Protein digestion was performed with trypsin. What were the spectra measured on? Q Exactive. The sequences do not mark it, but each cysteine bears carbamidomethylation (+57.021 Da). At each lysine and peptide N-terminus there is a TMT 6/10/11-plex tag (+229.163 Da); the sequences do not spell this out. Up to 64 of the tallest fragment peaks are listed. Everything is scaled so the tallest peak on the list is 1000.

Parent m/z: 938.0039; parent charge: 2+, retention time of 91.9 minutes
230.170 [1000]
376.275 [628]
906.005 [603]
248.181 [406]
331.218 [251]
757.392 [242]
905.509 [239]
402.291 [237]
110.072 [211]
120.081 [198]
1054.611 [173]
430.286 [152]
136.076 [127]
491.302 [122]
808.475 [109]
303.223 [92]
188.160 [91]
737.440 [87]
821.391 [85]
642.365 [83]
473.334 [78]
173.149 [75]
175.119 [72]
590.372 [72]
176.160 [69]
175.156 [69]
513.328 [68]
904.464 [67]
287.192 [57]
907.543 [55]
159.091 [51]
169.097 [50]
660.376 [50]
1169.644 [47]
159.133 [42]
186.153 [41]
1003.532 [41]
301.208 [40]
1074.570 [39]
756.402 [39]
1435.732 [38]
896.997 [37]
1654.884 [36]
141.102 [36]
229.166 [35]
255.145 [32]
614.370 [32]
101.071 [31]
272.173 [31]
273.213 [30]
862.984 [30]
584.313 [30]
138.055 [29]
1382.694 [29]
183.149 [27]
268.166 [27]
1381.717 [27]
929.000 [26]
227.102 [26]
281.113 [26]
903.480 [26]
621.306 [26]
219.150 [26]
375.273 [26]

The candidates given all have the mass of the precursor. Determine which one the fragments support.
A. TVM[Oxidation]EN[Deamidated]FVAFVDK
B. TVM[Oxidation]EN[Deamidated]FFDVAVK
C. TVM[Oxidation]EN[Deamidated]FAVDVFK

Option A, TVM[Oxidation]EN[Deamidated]FVAFVDK. Match counts for b and y ions: 11 for A, 7 for B and 8 for C.

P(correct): 99%
Peak labels: 376.275 = y1; 491.302 = y2; 590.372 = y3; 737.440 = y4; 808.475 = y5; 907.543 = y6; 1054.611 = y7; 1169.644 = y8; 331.218 = b1; 430.286 = b2; 821.391 = b5; 1381.717 = y10-CH4SO; 642.365 = b4-CH4SO; 757.392 = b5-CH4SO; 904.464 = b6-CH4SO; 1003.532 = b7-CH4SO; 1074.570 = b8-CH4SO; 1435.732 = b11-CH4SO; 303.223 = a1; 402.291 = a2; 906.005 = precursor-CH4SO++; 929.000 = precursor-H2O++; 120.081 = F immonium; 230.170 = whole tag